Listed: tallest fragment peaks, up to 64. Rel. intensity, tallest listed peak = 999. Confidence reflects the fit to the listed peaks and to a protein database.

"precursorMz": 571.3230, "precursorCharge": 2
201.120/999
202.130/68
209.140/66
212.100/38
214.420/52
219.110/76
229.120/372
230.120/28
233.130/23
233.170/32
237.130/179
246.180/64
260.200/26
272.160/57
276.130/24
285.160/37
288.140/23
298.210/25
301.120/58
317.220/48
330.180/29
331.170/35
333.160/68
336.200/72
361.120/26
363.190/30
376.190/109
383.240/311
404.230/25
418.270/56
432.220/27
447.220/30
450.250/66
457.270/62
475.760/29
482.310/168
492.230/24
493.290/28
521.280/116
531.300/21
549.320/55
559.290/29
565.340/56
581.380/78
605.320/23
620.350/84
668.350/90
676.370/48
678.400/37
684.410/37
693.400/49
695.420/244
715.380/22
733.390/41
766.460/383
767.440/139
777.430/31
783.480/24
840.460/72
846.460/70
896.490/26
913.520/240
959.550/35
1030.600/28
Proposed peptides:
1) DLFANVVHVK 99%
PTMs: none
Elemental formula: C53H84N14O14
Monoisotopic mass: 1140.6291 Da
Mass error: +2.0 ppm
Bonds covered: 7 of 9
From protein: Isocitrate dehydrogenase [NAD] subunit beta, mitochondrial (Idh3B, Q68FX0)
Protein's organism: Rattus norvegicus
Measured neutral mass: 1140.631 Da
Specificity: one end was not made by the enzyme
Stretches of unproven order: D1-L2, V9-K10
Identified fragments: 246.180 (y2) | 383.240 (y3) | 482.310 (y4) | 581.380 (y5) | 695.420 (y6) | 766.460 (y7) | 913.520 (y8) | 457.270 (y8^2) | 229.120 (b2) | 376.190 (b3) | 447.220 (b4) | 678.400 (y6-17) | 896.490 (y8-17) | 201.120 (a2) | 450.250 (int NVVH)

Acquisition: The origin of the sample is Rattus norvegicus. Digestion of the proteins employed trypsin. Run on Q Exactive HF-X.